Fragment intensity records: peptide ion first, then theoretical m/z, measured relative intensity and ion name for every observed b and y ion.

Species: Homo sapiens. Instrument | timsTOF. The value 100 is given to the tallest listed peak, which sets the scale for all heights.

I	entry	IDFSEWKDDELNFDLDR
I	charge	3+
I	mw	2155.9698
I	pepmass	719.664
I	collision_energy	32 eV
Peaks
	229.118 ; intensité 98.58 "b2"
	403.230 ; intensité 64.79 "y3"
	463.219 ; intensité 100.00 "b4"
	592.261 ; intensité 52.83 "b5"
	633.270 ; intensité 43.65 "b10 2+"
	665.325 ; intensité 40.14 "y5"
	690.326 ; intensité 26.05 "y11 2+"
	746.833 ; intensité 76.76 "b12 2+"
	779.368 ; intensité 47.19 "y6"
	783.365 ; intensité 77.44 "y12 2+"
	891.402 ; intensité 98.58 "y14 2+"
	892.452 ; intensité 40.14 "y7"
	906.436 ; intensité 28.88 "b7"
	964.937 ; intensité 78.86 "y15 2+"
	1022.450 ; intensité 33.11 "y16 2+"
	1251.549 ; intensité 21.13 "y10"
	1265.532 ; intensité 54.25 "b10"

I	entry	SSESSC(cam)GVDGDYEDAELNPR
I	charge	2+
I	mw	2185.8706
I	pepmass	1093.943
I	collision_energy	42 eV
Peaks
	272.172 ; intensité 100.00 "y2"
	304.114 ; intensité 84.08 "b3"
	386.215 ; intensité 89.79 "y3"
	499.299 ; intensité 84.08 "y4"
	695.230 ; intensité 60.21 "b7"
	794.299 ; intensité 86.38 "b8"
	814.405 ; intensité 54.54 "y7"
	909.325 ; intensité 61.38 "b9"
	1081.374 ; intensité 56.84 "b11"
	1244.437 ; intensité 52.29 "b12"
	1393.587 ; intensité 54.54 "y12"
	1549.677 ; intensité 72.71 "y14"

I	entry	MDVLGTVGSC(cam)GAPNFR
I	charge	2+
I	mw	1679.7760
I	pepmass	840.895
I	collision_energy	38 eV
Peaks
	247.075 ; intensité 41.97 "b2"
	346.143 ; intensité 52.44 "b3"
	459.227 ; intensité 100.00 "b4"
	516.249 ; intensité 32.18 "b5"
	533.283 ; intensité 80.42 "y4"
	604.320 ; intensité 23.78 "y5"
	617.296 ; intensité 24.48 "b6"
	661.342 ; intensité 72.71 "y6"
	716.365 ; intensité 29.37 "b7"
	773.386 ; intensité 27.27 "b8"
	821.372 ; intensité 34.28 "y7"
	908.404 ; intensité 52.44 "y8"
	965.426 ; intensité 80.42 "y9"
	1064.494 ; intensité 31.47 "y10"
	1148.507 ; intensité 46.14 "b12"
	1165.542 ; intensité 42.65 "y11"
	1222.563 ; intensité 58.06 "y12"
	1506.672 ; intensité 30.08 "b15"

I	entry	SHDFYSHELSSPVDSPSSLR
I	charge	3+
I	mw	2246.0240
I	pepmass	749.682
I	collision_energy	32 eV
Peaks
	462.267 ; intensité 46.14 "y4"
	479.254 ; intensité 64.75 "y9 2+"
	487.194 ; intensité 53.22 "b4"
	502.199 ; intensité 56.40 "b8 2+"
	522.770 ; intensité 100.00 "y10 2+"
	558.741 ; intensité 81.40 "b9 2+"
	559.320 ; intensité 83.35 "y5"
	602.257 ; intensité 61.52 "b10 2+"
	645.773 ; intensité 57.03 "b11 2+"
	646.352 ; intensité 23.72 "y6"
	761.379 ; intensité 91.02 "y7"
	801.347 ; intensité 48.07 "b14 2+"
	860.447 ; intensité 35.25 "y8"
	874.348 ; intensité 28.86 "b7"
	893.389 ; intensité 70.51 "b16 2+"
	957.500 ; intensité 58.98 "y9"
	1003.390 ; intensité 25.63 "b8"
	1011.974 ; intensité 39.75 "y18 2+"
	1044.532 ; intensité 46.80 "y10"
	1080.503 ; intensité 45.51 "y19 2+"
	1116.474 ; intensité 28.20 "b9"
	1131.564 ; intensité 38.45 "y11"
	1203.506 ; intensité 42.31 "b10"
	1244.648 ; intensité 23.07 "y12"
	1486.660 ; intensité 26.93 "b13"

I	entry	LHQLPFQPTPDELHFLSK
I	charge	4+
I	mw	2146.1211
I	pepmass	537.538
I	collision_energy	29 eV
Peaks
	234.145 ; intensité 85.35 "y2"
	251.150 ; intensité 71.53 "b2"
	379.209 ; intensité 64.21 "b3"
	492.293 ; intensité 90.23 "b4"
	494.297 ; intensité 76.42 "y4"
	543.285 ; intensité 32.52 "y9 2+"
	589.346 ; intensité 45.53 "b5"
	593.809 ; intensité 51.22 "y10 2+"
	631.356 ; intensité 40.65 "y5"
	642.335 ; intensité 100.00 "y11 2+"
	736.414 ; intensité 36.60 "b6"
	744.440 ; intensité 78.86 "y6"
	873.483 ; intensité 43.90 "y7"
	961.525 ; intensité 31.71 "b8"
	988.510 ; intensité 60.99 "y8"
	1085.563 ; intensité 59.33 "y9"
	1186.610 ; intensité 74.80 "y10"

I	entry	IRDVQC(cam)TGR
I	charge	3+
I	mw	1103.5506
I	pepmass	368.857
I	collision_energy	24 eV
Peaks
	232.140 ; intensité 29.25 "y2"
	306.677 ; intensité 62.70 "b5 2+"
	333.188 ; intensité 22.88 "y3"
	385.219 ; intensité 36.01 "b3"
	484.288 ; intensité 41.94 "b4"
	493.219 ; intensité 100.00 "y4"
	496.241 ; intensité 11.87 "y8 2+"
	612.346 ; intensité 18.23 "b5"
	621.277 ; intensité 13.13 "y5"

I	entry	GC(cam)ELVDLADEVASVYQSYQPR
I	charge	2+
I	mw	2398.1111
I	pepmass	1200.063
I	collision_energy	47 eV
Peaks
	272.172 ; intensité 45.58 "y2"
	400.230 ; intensité 36.72 "y3"
	460.186 ; intensité 24.68 "b4"
	559.254 ; intensité 59.47 "b5"
	563.294 ; intensité 60.74 "y4"
	650.326 ; intensité 100.00 "y5"
	674.281 ; intensité 41.77 "b6"
	778.384 ; intensité 32.91 "y6"
	787.365 ; intensité 60.74 "b7"
	858.403 ; intensité 49.37 "b8"
	941.448 ; intensité 43.68 "y7"
	973.430 ; intensité 20.89 "b9"
	1040.516 ; intensité 31.64 "y8"
	1102.472 ; intensité 33.54 "b10"
	1127.548 ; intensité 44.95 "y9"
	1198.585 ; intensité 15.82 "y10"
	1201.541 ; intensité 45.58 "b11"
	1272.578 ; intensité 29.13 "b12"
	1297.654 ; intensité 50.00 "y11"
	1541.723 ; intensité 18.98 "y13"

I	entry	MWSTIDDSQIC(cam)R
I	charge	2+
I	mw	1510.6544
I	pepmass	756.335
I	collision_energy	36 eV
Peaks
	318.127 ; intensité 31.91 "b2"
	335.150 ; intensité 34.96 "y2"
	405.159 ; intensité 53.37 "b3"
	448.234 ; intensité 27.00 "y3"
	506.207 ; intensité 52.78 "b4"
	576.292 ; intensité 19.63 "y4"
	619.291 ; intensité 57.03 "b5"
	663.324 ; intensité 36.21 "y5"
	734.318 ; intensité 81.59 "b6"
	778.351 ; intensité 87.11 "y6"
	849.345 ; intensité 37.43 "b7"
	893.378 ; intensité 58.89 "y7"
	1006.462 ; intensité 52.78 "y8"
	1107.510 ; intensité 42.33 "y9"
	1177.519 ; intensité 100.00 "b10"
	1194.542 ; intensité 74.22 "y10"
	1380.621 ; intensité 30.05 "y11"

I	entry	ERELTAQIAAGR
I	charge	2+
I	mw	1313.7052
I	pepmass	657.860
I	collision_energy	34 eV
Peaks
	615.357 ; intensité 100.00 "y6"
	787.442 ; intensité 58.98 "y8"
	900.526 ; intensité 45.29 "y9"
	1012.542 ; intensité 52.98 "b9"
	1029.569 ; intensité 46.14 "y10"

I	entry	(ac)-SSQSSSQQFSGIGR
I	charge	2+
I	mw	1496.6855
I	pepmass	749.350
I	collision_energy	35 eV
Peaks
	232.140 ; intensité 74.66 "y2"
	345.140 ; intensité 23.38 "b3"
	345.224 ; intensité 88.33 "y3"
	402.246 ; intensité 77.93 "y4"
	432.173 ; intensité 58.45 "b4"
	489.278 ; intensité 50.63 "y5"
	519.205 ; intensité 20.78 "b5"
	606.237 ; intensité 29.86 "b6"
	636.346 ; intensité 100.00 "y6"
	734.295 ; intensité 38.31 "b7"
	764.405 ; intensité 32.47 "y7"
	862.354 ; intensité 33.76 "b8"
	892.464 ; intensité 43.51 "y8"
	979.496 ; intensité 44.17 "y9"
	1009.422 ; intensité 44.80 "b9"
	1066.528 ; intensité 44.17 "y10"
	1096.454 ; intensité 58.45 "b10"
	1153.560 ; intensité 20.13 "y11"

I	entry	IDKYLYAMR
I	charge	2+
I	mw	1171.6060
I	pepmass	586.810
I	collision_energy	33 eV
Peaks
	229.118 ; intensité 42.80 "b2"
	357.213 ; intensité 41.16 "b3"
	377.197 ; intensité 48.14 "y3"
	520.277 ; intensité 11.93 "b4"
	540.260 ; intensité 26.76 "y4"
	653.344 ; intensité 12.76 "y5"
	796.424 ; intensité 18.10 "b6"
	816.407 ; intensité 100.00 "y6"
	944.502 ; intensité 21.81 "y7"
	1059.529 ; intensité 25.51 "y8"

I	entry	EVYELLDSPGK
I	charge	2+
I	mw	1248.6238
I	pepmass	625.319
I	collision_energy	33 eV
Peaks
	301.187 ; intensité 82.28 "y3"
	388.219 ; intensité 31.25 "y4"
	392.182 ; intensité 22.40 "b3"
	503.246 ; intensité 47.66 "y5"
	521.224 ; intensité 7.03 "b4"
	616.330 ; intensité 100.00 "y6"
	634.308 ; intensité 16.41 "b5"
	729.414 ; intensité 42.97 "y7"
	747.392 ; intensité 10.94 "b6"
	858.457 ; intensité 43.75 "y8"
	1021.520 ; intensité 16.15 "y9"

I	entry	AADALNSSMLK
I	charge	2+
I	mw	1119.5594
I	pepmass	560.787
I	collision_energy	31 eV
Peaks
	258.108 ; intensité 73.83 "b3"
	329.146 ; intensité 93.07 "b4"
	391.237 ; intensité 90.77 "y3"
	442.230 ; intensité 50.78 "b5"
	478.269 ; intensité 76.17 "y4"
	556.273 ; intensité 70.75 "b6"
	565.301 ; intensité 68.46 "y5"
	643.305 ; intensité 51.56 "b7"
	679.344 ; intensité 100.00 "y6"
	792.428 ; intensité 79.98 "y7"
	861.377 ; intensité 36.16 "b9"
	863.466 ; intensité 35.38 "y8"
	978.492 ; intensité 75.39 "y9"
	1049.530 ; intensité 61.52 "y10"

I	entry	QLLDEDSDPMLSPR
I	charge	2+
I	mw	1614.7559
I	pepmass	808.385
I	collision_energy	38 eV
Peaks
	242.150 ; intensité 33.45 "b2"
	272.172 ; intensité 26.03 "y2"
	359.204 ; intensité 65.87 "y3"
	470.261 ; intensité 33.79 "b4"
	472.288 ; intensité 36.82 "y4"
	599.304 ; intensité 23.32 "b5"
	603.328 ; intensité 37.50 "y5"
	700.381 ; intensité 100.00 "y6"
	801.362 ; intensité 27.37 "b7"
	815.408 ; intensité 20.28 "y7"
	902.440 ; intensité 30.08 "y8"
	916.389 ; intensité 14.18 "b8"
	1013.442 ; intensité 29.39 "b9"
	1017.467 ; intensité 30.74 "y9"
	1144.483 ; intensité 10.81 "b10"
	1146.510 ; intensité 11.82 "y10"
	1257.567 ; intensité 20.95 "b11"
	1261.536 ; intensité 10.81 "y11"
	1374.621 ; intensité 20.28 "y12"